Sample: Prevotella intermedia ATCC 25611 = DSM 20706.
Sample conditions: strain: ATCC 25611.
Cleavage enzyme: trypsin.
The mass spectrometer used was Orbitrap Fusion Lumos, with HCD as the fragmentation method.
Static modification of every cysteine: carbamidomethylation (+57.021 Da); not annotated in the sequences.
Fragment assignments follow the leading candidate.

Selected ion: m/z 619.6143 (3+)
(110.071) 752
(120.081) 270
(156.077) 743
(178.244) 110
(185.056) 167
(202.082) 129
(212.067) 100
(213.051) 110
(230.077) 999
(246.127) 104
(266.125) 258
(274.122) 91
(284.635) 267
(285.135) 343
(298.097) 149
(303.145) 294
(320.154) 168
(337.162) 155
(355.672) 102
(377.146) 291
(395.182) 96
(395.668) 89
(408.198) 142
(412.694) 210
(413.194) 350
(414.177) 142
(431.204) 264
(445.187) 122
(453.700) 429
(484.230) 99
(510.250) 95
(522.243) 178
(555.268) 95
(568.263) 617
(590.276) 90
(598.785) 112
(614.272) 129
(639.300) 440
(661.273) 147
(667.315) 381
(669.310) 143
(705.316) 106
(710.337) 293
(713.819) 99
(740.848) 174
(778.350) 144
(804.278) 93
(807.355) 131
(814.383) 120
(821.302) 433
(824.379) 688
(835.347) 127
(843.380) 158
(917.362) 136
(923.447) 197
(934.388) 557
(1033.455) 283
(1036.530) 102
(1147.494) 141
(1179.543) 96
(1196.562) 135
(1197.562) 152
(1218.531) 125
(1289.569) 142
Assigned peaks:
m/z 156.077: y1
m/z 303.145: y2
m/z 431.204: y3
m/z 568.263: y4
m/z 284.635: y4^2+
m/z 639.300: y5
m/z 320.154: y5^2+
m/z 710.337: y6
m/z 355.672: y6^2+
m/z 824.379: y7
m/z 412.694: y7^2+
m/z 923.447: y8
m/z 1036.530: y9
m/z 1196.562: y10
m/z 598.785: y10^2+
m/z 667.315: y11^2+
m/z 740.848: y12^2+
m/z 814.383: y13^2+
m/z 230.077: b2
m/z 377.146: b3
m/z 661.273: b5
m/z 821.302: b6
m/z 934.388: b7
m/z 1033.455: b8
m/z 1147.494: b9
m/z 1218.531: b10
m/z 1289.569: b11
m/z 713.819: b12^2+
m/z 285.135: y2-18
m/z 413.194: y3-18
m/z 414.177: y3-17
m/z 807.355: y7-17
m/z 1179.543: y10-17
m/z 590.276: y10-17^2+
m/z 212.067: b2-18
m/z 213.051: b2-17
m/z 804.278: b6-17
m/z 917.362: b7-17
m/z 202.082: a2
m/z 246.127: CL-28 internal
m/z 266.125: HQ internal
m/z 274.122: CL internal
m/z 298.097: HC internal
m/z 337.162: AHQ internal
m/z 408.198: AAHQ internal
m/z 484.230: AHQF internal
m/z 510.250: HCLV internal
m/z 110.071: imm(H)
m/z 120.081: imm(F)
m/z 1197.562: y10 M+1
Assignment: DNFFHCLVNAAHQFH
How sure: very strong
Other candidates: none found
Modifications: only the fixed ones; Molecular formula: C84H113N25O22S; Error: -0.1 ppm; Share of listed intensity explained: 86%; Cleavages seen: 13 of 14; Specificity: one end was not made by the enzyme; Order not fixed by the main ion series: D1-N2